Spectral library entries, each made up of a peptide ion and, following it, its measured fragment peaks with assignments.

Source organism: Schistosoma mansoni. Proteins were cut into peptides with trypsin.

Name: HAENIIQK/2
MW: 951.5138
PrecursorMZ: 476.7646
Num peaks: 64
69.071 3
69.557 3
70.066 17
72.082 5
83.061 3
84.045 7 immonium E-H2O
84.082 30 immonium K-NH3
86.097 59 immonium L/I
88.989 3
99.767 4
101.071 16 immonium Q
110.071 100 immonium H
120.081 3
129.102 35 y1-H2O
130.087 20 y1-NH3
136.076 7
138.066 5
141.274 3
147.113 20 y1
167.093 8
170.608 3
173.129 3
175.072 3
175.119 10
178.062 5
181.108 5 a2
188.840 3
188.960 3
195.088 30
200.231 3
209.103 17 b2
209.139 33
237.135 21
238.282 3
240.099 5
257.162 5 y2-H2O
258.146 15 y2-NH3
273.833 3
275.171 3 y2
285.818 3
288.326 4
303.500 4
305.182 12
320.135 3 b3-H2O
331.306 3
342.945 3
364.238 4
388.256 4 y3
394.711 4
394.748 4
394.790 5
394.816 5
434.179 16 b4-H2O
452.190 21 b4
499.252 7
517.262 43
537.279 10 a5
552.485 4
565.274 51 b5
678.357 24 b6
709.404 5
717.377 16
759.377 47
825.146 6
Conf.: secure, 99%

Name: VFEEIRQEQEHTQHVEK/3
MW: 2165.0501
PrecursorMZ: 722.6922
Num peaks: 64
209.140 9 int(HV-CO)
219.149 100 a2
221.103 6
225.098 4
237.135 10 int(HV)
240.134 14
247.144 34 b2
249.099 5
249.124 10 int(FE-CO)
258.145 40 y2-H2O
276.155 22 y2
277.119 7 int(FE)
348.169 10 int(HVE-H2O)
366.177 4 int(HVE)
367.172 11 int(HTQ)
375.224 16 y3
376.187 6 b3
466.242 6 int(TQHV)
505.231 5 b4
512.283 27 y4
595.285 6
603.300 5
623.316 6 y5-NH3
640.340 7 y5
741.390 30 y6
750.355 6
773.858 6
774.415 5 b6
784.393 7
785.382 8
833.392 5
878.448 28 y7
888.412 7
913.441 12
931.961 4
932.448 8
951.950 6 y15-NH3(2+)
1003.521 4 a8
1007.488 6 y8
1031.515 19 b8
1042.481 15
1053.440 4
1054.433 5
1060.513 6
1159.567 16 b9
1161.545 6
1179.544 5
1189.548 19
1260.622 13 a10
1288.618 53 b10
1408.642 13 b11-NH3
1425.663 9 b11
1427.648 5
1517.712 6
1555.706 12
1654.772 28 b13
1661.843 11 y13
1692.769 10
1763.838 12 a14
1773.833 17 b14-H2O
1791.835 28 b14
1919.905 34 y15
2048.972 6 y16-H2O
2066.988 33 y16
Conf.: secure, 99%

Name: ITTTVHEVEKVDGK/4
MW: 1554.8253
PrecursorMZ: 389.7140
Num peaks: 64
110.070 74 immonium H
112.076 19
120.081 13
129.102 85 y1-H2O
130.050 4
130.086 100 y1-NH3
139.086 4
141.066 4
142.123 24
147.113 19 y1
157.097 26
159.077 4
166.061 6
169.133 4
173.129 29
175.108 35 int(TT-CO)
175.119 9
183.112 3
185.092 24 int(TT-H2O)
186.124 13 y2-H2O
187.107 5 y2-NH3
187.144 20 a2
199.371 11
203.103 20 int(TT)
204.134 64 y2
215.139 14 b2
220.108 5
233.131 5
237.135 11 int(VH)
239.114 6 int(HE-CO)
240.134 13 int(EK-H2O)
249.098 5 int(HE-H2O)
258.145 4 int(EK)
267.108 24 int(HE)
268.128 4
286.139 4
288.203 20
301.151 4 y3-H2O
319.162 30 y3
338.182 14 int(TVH)
348.167 6 int(VHE-H2O)
366.178 16 int(VHE)
416.263 4
418.230 20 y4
467.224 5 int(TVHE)
495.220 4 int(HEVE)
520.719 4
520.769 20 y9(2+)
546.324 15 y5
623.314 5
657.359 5 y6-H2O
667.341 5
675.367 16 y6
700.349 8
774.435 35 y7
837.410 14
885.468 10 y8-H2O
894.431 4
903.477 54 y8
1040.534 8 y9
1198.104 5
1432.341 4
1469.217 5
1532.590 4
Conf.: secure, 99%